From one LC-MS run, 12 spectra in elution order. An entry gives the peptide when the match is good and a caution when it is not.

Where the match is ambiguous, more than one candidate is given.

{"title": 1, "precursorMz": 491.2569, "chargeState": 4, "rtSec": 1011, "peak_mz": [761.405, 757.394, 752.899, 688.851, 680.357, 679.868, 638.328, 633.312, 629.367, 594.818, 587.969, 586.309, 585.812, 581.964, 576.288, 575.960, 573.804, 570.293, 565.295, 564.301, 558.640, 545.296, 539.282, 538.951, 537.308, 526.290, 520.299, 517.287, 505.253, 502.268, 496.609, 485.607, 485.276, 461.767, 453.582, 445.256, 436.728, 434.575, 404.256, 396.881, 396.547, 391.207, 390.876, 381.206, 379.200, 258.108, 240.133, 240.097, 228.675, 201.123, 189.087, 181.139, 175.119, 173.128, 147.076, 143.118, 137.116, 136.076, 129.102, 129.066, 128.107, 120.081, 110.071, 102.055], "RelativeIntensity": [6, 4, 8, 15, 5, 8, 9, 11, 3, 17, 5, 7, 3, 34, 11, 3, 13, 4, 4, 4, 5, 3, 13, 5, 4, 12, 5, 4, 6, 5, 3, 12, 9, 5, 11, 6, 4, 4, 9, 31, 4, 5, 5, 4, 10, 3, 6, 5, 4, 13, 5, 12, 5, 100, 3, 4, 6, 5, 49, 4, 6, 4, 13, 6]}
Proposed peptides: {"SIEQKTEGAEKKQQMAR": "99%"}
Protein: 14-3-3 protein zeta/delta (YWHAZ, P63104)
Matched peaks: a2 = 173.13, y12^2 = 688.85, y10^2 = 573.80, b2 = 201.12, y5 = 633.31, y11^2 = 638.33, y13^2 = 752.90, y6 = 761.41, y4 = 505.25, y7^2 = 445.26, immonium E = 102.06, y1 = 175.12, y13^3 = 502.27, y15^3 = 587.97, internal EGA-18 = 240.10, y10-17^2 = 565.30, y6^2 = 381.21, internal EGA = 258.11, y9^2 = 545.30

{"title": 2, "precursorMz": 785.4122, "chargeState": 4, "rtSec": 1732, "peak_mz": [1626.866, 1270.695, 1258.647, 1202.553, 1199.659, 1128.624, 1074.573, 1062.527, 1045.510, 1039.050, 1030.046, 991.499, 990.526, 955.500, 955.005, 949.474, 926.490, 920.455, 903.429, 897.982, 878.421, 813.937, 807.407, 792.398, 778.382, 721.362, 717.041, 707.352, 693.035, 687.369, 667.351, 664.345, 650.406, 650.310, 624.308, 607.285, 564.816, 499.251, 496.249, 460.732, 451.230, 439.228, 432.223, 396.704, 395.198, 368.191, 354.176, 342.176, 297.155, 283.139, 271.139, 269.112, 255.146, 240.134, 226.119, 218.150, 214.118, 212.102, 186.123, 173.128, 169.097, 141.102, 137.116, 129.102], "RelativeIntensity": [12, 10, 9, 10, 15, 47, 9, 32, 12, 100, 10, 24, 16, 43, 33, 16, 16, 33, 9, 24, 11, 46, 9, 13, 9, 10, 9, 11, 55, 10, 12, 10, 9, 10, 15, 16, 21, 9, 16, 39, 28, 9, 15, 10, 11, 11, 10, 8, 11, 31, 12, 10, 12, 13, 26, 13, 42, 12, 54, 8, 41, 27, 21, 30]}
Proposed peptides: {"NVGAGGPAPAAGAAPAGGPAPSTAAAPAEEKKVEAK": "99%"}
Protein: Large ribosomal subunit protein P1 (RPLP1, P05386)
Matched peaks: y22^2 = 1039.05, y22^3 = 693.04, a2 = 186.12, y10 = 1128.62, y16^2 = 813.94, y20^2+i = 955.50, b2 = 214.12, internal PA = 169.10, y20^2 = 955.01, b12 = 920.46, b14 = 1062.53, internal AGGP = 283.14, y1-18 = 129.10, internal PAGGPA = 451.23, internal PA-28 = 141.10, internal GPA = 226.12, y18^2 = 897.98, b13 = 991.50, y10^2 = 564.82, b8-17 = 607.29, y21^2 = 990.53, y19^2 = 926.49, b8 = 624.31, y11 = 1199.66, internal APA = 240.13, y2 = 218.15, b10 = 792.40, b14-17 = 1045.51, b3 = 271.14, y16 = 1626.87, internal GGP = 212.10, internal PAAGA = 368.19, internal PAAG = 297.16, y12 = 1270.70, b9 = 721.36, y22-18^2 = 1030.05, b12-17 = 903.43, y23^2 = 1074.57, internal PSTAAA = 499.25, internal PAAGAA = 439.23, b4 = 342.18

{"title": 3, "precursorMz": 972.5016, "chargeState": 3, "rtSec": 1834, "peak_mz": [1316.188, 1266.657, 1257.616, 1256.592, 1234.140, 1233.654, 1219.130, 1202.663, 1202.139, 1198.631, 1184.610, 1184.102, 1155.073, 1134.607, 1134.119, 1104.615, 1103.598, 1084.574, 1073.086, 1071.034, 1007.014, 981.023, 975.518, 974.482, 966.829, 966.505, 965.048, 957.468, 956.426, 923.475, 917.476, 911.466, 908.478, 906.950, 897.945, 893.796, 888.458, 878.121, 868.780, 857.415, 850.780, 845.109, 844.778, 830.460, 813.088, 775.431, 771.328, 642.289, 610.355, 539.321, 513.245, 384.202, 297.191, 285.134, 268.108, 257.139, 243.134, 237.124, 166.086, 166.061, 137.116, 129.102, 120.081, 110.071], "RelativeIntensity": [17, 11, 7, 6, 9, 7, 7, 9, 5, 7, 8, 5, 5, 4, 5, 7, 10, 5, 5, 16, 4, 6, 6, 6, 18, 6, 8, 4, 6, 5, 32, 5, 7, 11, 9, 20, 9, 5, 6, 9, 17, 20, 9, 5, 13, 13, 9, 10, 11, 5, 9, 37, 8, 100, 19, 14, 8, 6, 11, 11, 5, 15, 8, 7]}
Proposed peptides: {"FHVEEEGKGKDASGNKVKAEPAKIEAF": "99%"}
Protein: Phosphoglycerate kinase 1 (PGK1, P00558)
Matched peaks: b2 = 285.13, b3 = 384.20, parent-17^3 = 966.83, y25^2 = 1316.19, b20^2 = 1071.03, a2 = 257.14, y7 = 775.43, y1 = 166.09, internal PAKIEA = 610.36, b17^2 = 906.95, y24^2 = 1266.66, y10 = 1103.60, b5 = 642.29, b6 = 771.33, b4 = 513.25, y11 = 1202.66, b17-18^2 = 897.95, b16^2 = 857.42, internal PAK = 297.19, internal IE = 243.13, immonium F = 120.08, b23^2 = 1219.13, immonium H = 110.07, parent-18^3 = 966.51, y2 = 237.12, b11 = 1256.59, y9 = 975.52, b22^2 = 1155.07, y21^2 = 1073.09, y16^2 = 830.46, internal PAKIE = 539.32, y23^2 = 1202.14, y26^3 = 923.48

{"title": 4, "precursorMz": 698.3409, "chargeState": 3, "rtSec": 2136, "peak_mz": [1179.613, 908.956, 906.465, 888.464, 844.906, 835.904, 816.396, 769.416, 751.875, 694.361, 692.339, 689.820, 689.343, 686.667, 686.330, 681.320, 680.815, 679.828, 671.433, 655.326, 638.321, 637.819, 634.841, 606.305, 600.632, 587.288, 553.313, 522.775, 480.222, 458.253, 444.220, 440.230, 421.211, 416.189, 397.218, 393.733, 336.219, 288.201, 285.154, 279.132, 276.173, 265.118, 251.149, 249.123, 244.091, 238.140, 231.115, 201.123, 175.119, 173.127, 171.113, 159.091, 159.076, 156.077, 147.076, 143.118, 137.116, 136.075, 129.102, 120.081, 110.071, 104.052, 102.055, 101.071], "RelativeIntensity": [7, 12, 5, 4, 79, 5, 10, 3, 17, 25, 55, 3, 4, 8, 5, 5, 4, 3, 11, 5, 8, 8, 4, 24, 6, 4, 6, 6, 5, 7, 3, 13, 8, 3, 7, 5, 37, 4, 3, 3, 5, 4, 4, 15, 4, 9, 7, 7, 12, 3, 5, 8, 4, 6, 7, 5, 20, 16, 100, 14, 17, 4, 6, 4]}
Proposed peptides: {"EFKGEDLTEEEDGGIIRR": "99%"}
Protein: Peptidyl-prolyl cis-trans isomerase FKBP4 (FKBP4, Q02790)
Matched peaks: y15^2 = 844.91, parent-18^3 = 692.34, y6^2 = 336.22, y12^2 = 694.36, y16^3 = 606.31, y13^2 = 751.88, a2 = 249.12, immonium F = 120.08, y1 = 175.12, y16^2 = 908.96, y6 = 671.43, y14^2 = 816.40, y11^2+i = 638.32, y11^2 = 637.82, y8^2 = 458.25, y9^2 = 522.78, a1 = 102.06, y17^3 = 655.33, internal GI = 171.11, internal GI-28 = 143.12, internal FK = 276.17, y7^2 = 393.73, y15-18^2 = 835.90, b4-18 = 444.22

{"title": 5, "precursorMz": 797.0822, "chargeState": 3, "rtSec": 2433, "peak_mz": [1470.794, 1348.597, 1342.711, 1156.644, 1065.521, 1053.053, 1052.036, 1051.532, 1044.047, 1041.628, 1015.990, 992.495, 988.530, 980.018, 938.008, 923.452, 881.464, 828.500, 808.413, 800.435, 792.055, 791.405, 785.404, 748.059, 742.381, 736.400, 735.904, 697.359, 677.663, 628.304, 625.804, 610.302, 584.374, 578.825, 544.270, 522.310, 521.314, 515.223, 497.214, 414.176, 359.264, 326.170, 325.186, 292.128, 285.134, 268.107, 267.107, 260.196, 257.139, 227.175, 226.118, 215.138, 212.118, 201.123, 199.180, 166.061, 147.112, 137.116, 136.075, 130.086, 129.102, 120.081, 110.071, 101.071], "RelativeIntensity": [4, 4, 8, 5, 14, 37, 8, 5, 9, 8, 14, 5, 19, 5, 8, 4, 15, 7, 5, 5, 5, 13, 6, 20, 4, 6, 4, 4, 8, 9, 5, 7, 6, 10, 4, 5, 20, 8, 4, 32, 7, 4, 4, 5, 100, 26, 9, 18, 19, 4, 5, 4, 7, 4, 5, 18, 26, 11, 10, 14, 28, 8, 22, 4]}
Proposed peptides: {"FHETLYQKADDGRPFPQVIK": "99%"}
Protein: Fructose-bisphosphate aldolase A (ALDOA, P04075)
Matched peaks: b2 = 285.13, y18^2 = 1053.05, b3 = 414.18, y1-18 = 129.10, y1 = 147.11, immonium H = 110.07, y19^3 = 748.06, y9^2 = 521.31, a2 = 257.14, y17^2 = 988.53, y2 = 260.20, y15^2 = 881.46, b17^2 = 1015.99, y1-17 = 130.09, b18^2 = 1065.52, parent-17^3 = 791.41, immonium Y = 136.08, y10^2 = 578.83, y18-18^2 = 1044.05, internal HE = 267.11, b5 = 628.30, immonium F = 120.08, b4 = 515.22, y16^2 = 938.01, y12 = 1342.71, y7 = 828.50, b5-18 = 610.30, y3 = 359.26, y13^2+i = 736.40, y5 = 584.37, internal PQ = 226.12, y17-17^2 = 980.02, internal YQ = 292.13, y10 = 1156.64, internal PQV = 325.19, internal TL = 215.14, b4-18 = 497.21, y13^2 = 735.90, immonium Q = 101.07, y13 = 1470.79

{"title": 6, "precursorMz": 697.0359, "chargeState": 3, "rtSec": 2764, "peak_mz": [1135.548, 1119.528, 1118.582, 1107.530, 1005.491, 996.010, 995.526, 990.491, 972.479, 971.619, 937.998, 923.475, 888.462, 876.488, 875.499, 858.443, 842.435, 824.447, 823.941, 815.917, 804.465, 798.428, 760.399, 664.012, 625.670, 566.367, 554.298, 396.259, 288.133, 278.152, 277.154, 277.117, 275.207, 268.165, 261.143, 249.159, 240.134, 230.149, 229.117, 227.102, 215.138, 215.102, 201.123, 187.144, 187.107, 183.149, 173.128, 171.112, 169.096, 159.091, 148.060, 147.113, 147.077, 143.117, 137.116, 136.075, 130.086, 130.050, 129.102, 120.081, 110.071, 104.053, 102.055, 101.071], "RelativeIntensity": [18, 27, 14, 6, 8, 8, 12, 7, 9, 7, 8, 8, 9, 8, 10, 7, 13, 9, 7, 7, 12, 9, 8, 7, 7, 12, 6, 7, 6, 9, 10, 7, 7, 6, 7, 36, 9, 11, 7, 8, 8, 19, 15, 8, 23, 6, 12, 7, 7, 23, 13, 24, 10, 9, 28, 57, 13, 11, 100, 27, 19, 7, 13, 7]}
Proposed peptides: {"VDVEKVDWDKAWEITKK": "99%"}
Protein: Glycogen phosphorylase, brain form (PYGB, P11216)
Matched peaks: y1-18 = 129.10, y1 = 147.11, immonium W = 159.09, a2 = 187.11, b2 = 215.10, immonium E = 102.06, y1-17 = 130.09, y6 = 804.47, y16^2 = 995.53, b5-18^2 = 277.15, y7 = 875.50, y14^2 = 888.46, y13^2+i = 824.45, y15^2 = 938.00, y13^2 = 823.94, y2 = 275.21, y16^3 = 664.01, y15^3 = 625.67

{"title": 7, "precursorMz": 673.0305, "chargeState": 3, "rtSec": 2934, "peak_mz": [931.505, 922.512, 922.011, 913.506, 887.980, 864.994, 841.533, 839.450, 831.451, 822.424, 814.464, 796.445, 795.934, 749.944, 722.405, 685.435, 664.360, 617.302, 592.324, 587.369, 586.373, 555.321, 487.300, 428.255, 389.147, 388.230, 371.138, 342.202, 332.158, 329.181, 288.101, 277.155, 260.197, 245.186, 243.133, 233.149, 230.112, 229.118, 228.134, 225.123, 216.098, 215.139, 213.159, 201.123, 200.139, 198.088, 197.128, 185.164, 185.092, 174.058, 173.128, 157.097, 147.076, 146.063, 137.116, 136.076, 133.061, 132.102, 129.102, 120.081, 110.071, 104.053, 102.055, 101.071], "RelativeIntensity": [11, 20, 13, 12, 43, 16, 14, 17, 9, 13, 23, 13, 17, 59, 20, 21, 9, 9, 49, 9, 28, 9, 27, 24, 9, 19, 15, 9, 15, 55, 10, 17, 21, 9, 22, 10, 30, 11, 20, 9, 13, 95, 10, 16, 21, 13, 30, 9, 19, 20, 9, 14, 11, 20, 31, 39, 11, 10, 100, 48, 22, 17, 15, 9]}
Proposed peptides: {"ELPSFVGEKVDEEGLKKL": "90%"}
Protein: Protein S100-A2 (S100A2, P29034)
Matched peaks: a2 = 215.14, y16^3 = 592.32, immonium F = 120.08, y16^2 = 887.98, b2 = 243.13, y2 = 260.20, y13^2 = 722.41, y14^2 = 795.93, y15^2 = 839.45, a1 = 102.06, internal PSF = 332.16, y8-18 = 913.51, y8 = 931.51, y1 = 132.10, y12-17^2 = 664.36, b2-18 = 225.12

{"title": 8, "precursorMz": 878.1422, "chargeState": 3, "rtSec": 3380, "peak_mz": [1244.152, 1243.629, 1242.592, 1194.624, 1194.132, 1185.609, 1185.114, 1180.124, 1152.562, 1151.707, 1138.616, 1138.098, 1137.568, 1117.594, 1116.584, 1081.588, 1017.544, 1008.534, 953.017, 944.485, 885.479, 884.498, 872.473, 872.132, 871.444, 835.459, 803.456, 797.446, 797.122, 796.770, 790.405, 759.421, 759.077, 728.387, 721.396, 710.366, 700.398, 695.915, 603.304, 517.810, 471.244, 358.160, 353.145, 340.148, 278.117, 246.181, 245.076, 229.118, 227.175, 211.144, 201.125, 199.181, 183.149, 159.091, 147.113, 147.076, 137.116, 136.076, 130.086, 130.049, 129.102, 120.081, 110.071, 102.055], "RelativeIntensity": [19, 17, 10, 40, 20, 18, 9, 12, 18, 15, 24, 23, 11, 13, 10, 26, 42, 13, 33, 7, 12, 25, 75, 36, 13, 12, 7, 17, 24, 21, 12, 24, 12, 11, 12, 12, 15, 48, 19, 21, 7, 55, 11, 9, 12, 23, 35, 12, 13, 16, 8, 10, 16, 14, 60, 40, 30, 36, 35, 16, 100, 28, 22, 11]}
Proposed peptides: {"EDLLKEHYVDLKDRPFFAGLVK": "99%"}
Protein: Nucleoside diphosphate kinase A (NME1, P15531)
Matched peaks: y1-18 = 129.10, parent-17^3 = 872.47, y1 = 147.11, b3 = 358.16, y12^2 = 695.92, y17^2 = 1017.54, b20^2+i = 1194.62, immonium Y = 136.08, parent-18^3 = 872.13, y1-17 = 130.09, b2 = 245.08, y16^2 = 953.02, immonium F = 120.08, y18^2 = 1081.59, y15^2 = 884.50, y2 = 246.18, immonium H = 110.07, y9^2 = 517.81, b20^2 = 1194.13, b20-17^2 = 1185.61, internal LL = 227.18, y17-18^2 = 1008.53, b6-18 = 710.37, internal DL = 229.12, b19^2 = 1137.57, b6 = 728.39, a1 = 102.06, internal LL-28 = 199.18, b10 = 1242.59, b3-18 = 340.15, b20-18^2 = 1185.11, internal DL-28 = 201.13, b4 = 471.24

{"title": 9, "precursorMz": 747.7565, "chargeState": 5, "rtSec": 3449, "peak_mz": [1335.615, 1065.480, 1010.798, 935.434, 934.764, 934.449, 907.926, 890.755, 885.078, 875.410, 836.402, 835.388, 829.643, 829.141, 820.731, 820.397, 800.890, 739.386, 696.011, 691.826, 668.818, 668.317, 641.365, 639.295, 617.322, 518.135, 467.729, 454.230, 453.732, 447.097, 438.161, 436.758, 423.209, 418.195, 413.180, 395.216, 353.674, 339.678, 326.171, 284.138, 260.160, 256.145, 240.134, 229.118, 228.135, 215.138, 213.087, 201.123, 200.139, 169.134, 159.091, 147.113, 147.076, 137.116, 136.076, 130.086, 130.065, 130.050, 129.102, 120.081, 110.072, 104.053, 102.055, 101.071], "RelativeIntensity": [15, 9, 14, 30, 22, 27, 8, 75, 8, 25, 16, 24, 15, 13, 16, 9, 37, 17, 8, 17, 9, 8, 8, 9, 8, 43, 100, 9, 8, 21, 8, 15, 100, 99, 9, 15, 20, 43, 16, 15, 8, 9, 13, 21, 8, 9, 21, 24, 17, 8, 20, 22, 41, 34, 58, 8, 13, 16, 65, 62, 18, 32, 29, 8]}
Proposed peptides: {"REHPWEVMPDLYFYRDPEEIEKEEQAAAEK": "90%"}
Matched peaks: b3 = 423.21, b7^2 = 467.73, b6^2 = 418.20, y22^3 = 890.76, y1-18 = 129.10, immonium F = 120.08, immonium Y = 136.08, y14^2 = 800.89, immonium M = 104.05, immonium E = 102.06, b7 = 934.45, y8 = 875.41, b6 = 835.39, internal EV-28 = 201.12, y1 = 147.11, internal PD = 213.09, internal EV = 229.12, immonium W = 159.09, b5^2 = 353.67, immonium H = 110.07, internal PDL = 326.17, internal PW = 284.14, y22^2 = 1335.62, a3 = 395.22, internal PWE = 413.18, b8 = 1065.48, b10^2 = 639.30, internal PW-28 = 256.15, y1-17 = 130.09, y6 = 617.32, immonium Q = 101.07

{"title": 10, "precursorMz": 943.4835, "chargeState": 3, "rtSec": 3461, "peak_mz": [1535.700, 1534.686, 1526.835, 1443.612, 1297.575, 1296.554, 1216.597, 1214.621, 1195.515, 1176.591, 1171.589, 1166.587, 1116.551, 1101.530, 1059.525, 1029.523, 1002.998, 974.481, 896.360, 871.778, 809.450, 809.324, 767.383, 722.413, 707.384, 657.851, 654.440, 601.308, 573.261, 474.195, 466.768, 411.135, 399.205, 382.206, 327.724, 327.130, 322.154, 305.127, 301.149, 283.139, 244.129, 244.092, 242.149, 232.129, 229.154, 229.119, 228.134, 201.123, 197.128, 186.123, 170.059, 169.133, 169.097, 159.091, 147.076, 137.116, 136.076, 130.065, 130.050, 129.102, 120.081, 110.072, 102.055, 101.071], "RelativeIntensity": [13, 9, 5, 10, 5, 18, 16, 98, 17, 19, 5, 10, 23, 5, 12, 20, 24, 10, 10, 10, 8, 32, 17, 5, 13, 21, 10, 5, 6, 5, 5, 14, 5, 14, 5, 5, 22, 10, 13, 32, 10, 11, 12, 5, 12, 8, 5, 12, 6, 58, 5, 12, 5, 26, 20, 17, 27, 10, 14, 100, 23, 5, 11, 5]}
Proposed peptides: {"VDGKPVNLGLWDTAGQEDYDRLRPL at M+1": "90%"}
Matched peaks: y21^2 = 1214.62, immonium Y = 136.08, immonium W = 159.09, y17^2 = 1003.00, y19^2 = 1116.55, y9 = 1176.59, y13^2 = 767.38, b4-18 = 382.21, internal DGK = 301.15, y2 = 229.15, y18^2 = 1059.53, immonium E = 102.06, a3 = 244.13, y16^2 = 974.48, y5 = 654.44, y23^3 = 871.78, internal WDTA = 474.20, y7^2 = 466.77, y5^2 = 327.72, immonium Q = 101.07

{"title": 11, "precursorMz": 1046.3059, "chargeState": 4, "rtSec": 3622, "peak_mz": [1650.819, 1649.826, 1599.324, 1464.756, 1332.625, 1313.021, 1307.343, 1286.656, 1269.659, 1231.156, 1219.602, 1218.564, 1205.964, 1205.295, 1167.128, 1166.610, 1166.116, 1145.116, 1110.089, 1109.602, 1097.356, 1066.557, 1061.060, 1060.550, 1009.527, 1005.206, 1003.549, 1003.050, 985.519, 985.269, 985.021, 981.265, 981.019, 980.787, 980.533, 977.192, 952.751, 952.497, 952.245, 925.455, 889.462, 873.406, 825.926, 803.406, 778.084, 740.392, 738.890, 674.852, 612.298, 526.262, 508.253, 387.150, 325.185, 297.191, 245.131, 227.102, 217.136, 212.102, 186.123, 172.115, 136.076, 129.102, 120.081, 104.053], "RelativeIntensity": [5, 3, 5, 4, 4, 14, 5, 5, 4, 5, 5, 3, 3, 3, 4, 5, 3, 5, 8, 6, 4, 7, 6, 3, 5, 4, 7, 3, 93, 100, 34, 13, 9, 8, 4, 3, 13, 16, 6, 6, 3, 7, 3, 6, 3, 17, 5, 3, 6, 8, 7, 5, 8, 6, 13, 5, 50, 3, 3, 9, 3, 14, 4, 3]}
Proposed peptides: {"MIPGGLSEAKPATPEIQEIVDKVKPQLEEKTNETYGKL at M+1": "90%"}
Protein: Cystatin-A (CSTA, P01040)
Matched peaks: y36^4+i = 985.27, y36^4+2i = 985.52, a2 = 217.14, y36^4 = 985.02, b15^2 = 740.39, y36^3 = 1313.02, b2 = 245.13, internal IPGG = 325.19, y19^2 = 1110.09, y17^2+i = 1003.55, y28^3 = 1066.56, y8 = 925.46, internal AKP = 297.19, y18^2+i = 1061.06, y21^2 = 1231.16, y20^2 = 1166.61, y14+i = 1650.82, y22-17^2 = 1286.66, y28^2 = 1599.32, y25^2 = 1464.76, internal PGG = 212.10, y20^3 = 778.08, y14 = 1649.83, y18^2 = 1060.55, immonium Y = 136.08, y15^2 = 889.46, immonium M = 104.05, y17^2 = 1003.05

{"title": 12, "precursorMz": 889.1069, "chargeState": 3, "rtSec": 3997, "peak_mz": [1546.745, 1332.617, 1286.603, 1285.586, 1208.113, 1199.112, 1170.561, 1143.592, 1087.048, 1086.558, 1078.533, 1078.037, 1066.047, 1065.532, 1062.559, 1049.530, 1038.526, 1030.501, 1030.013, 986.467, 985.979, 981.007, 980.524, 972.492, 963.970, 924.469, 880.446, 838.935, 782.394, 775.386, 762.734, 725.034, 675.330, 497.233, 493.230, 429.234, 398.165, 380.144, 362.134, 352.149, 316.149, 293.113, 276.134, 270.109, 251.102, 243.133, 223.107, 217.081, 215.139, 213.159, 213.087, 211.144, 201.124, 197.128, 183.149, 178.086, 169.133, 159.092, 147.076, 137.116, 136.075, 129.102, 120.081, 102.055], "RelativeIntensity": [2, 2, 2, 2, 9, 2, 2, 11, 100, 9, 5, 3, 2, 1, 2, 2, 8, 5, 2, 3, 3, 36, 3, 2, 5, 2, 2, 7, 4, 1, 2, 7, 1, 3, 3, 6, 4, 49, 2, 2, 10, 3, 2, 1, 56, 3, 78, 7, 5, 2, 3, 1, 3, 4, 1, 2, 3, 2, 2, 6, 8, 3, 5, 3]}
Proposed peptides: {"SYELPDGQVITIGN[+0.9840]ERFRC[+57.0215]PEAL": "45%", "SYELPDGQVITIGN[+0.9840]ERFRC[+57.0215]PEAI": "45%"}
Mass alone cannot separate the I and L versions.
Matched peaks (best match): y19^2 = 1087.05, a2 = 223.11, b2 = 251.10, b3 = 380.14, y17^2 = 981.01, y20^2 = 1143.59, y21^2 = 1208.11, y18^2 = 1038.53, immonium Y = 136.08, y14^2 = 838.94, y4 = 429.23, immonium F = 120.08, y19-17^2 = 1078.53, b18-17^2 = 1030.50, internal IT = 215.14, y13^2 = 782.39, internal PD = 213.09, immonium E = 102.06, b4 = 493.23, y19-18^2 = 1078.04, y21-18^2 = 1199.11, y17-17^2 = 972.49, y20^3 = 762.73, b3-18 = 362.13, b18-18^2 = 1030.01, internal VI = 213.16, y13-17 = 1546.75, y11-17 = 1332.62, a3 = 352.15, internal LP-28 = 183.15, y11^2 = 675.33, internal PDG = 270.11, internal LP = 211.14

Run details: Material from Homo sapiens was analysed. Experimental condition: material: cell lysate; method: SILAC, Q Exactive; silac pair: MCF-10A vs MCF-7. MS2 fragmentation method: HCD.